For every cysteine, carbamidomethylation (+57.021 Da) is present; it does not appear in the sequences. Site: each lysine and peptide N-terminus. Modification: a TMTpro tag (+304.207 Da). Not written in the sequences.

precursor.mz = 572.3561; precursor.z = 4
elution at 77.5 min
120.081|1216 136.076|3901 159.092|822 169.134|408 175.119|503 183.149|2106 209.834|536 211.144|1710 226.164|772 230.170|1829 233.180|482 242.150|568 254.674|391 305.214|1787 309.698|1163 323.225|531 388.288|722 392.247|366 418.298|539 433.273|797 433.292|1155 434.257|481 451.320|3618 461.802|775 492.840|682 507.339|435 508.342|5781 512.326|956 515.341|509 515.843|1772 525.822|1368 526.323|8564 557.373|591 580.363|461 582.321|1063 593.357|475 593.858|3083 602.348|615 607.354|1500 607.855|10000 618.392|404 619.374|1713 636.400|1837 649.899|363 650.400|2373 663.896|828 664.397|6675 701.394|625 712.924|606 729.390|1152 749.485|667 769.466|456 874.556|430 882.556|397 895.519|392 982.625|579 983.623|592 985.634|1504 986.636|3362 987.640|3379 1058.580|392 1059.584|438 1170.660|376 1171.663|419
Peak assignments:
Imm-Y: 136.08
LP-CO internal: 183.15
LP internal: 211.14
y1^2: 226.16
LQ internal: 242.15
y2^2: 254.67
whole tag: 305.21
b1: 433.27
b2^2: 433.29
y1: 451.32
b3^2: 461.80
y2: 508.34
b4^2: 526.32
b5^2: 607.86
y8^2: 618.39
y3-NH3: 619.37
y3: 636.40
b6^2: 664.40
b7^2: 712.92
y4: 749.49
b8^2: 769.47
Interpretation: QKGEYLPLLQGK
Match confidence: 99%
Other possibilities: nothing close
Chemical formula: C87[13C]21H179N19[15N]6O27; Monoisotopic mass: 2285.3929 Da; Backbone bonds with an ion: 11 of 11; Source protein: Ornithine transcarbamylase, mitochondrial (Otc, P00481); Location: 69-80; Measured neutral mass: 2285.395 Da

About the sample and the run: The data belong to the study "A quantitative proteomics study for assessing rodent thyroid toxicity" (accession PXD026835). Biological source: Rattus norvegicus. Sample details: strain: Wistar (RjHan:WI), male; material: liver; fraction: 1. Proteins were subjected to digestion with trypsin. Spectra were recorded on Q Exactive HF using HCD fragmentation.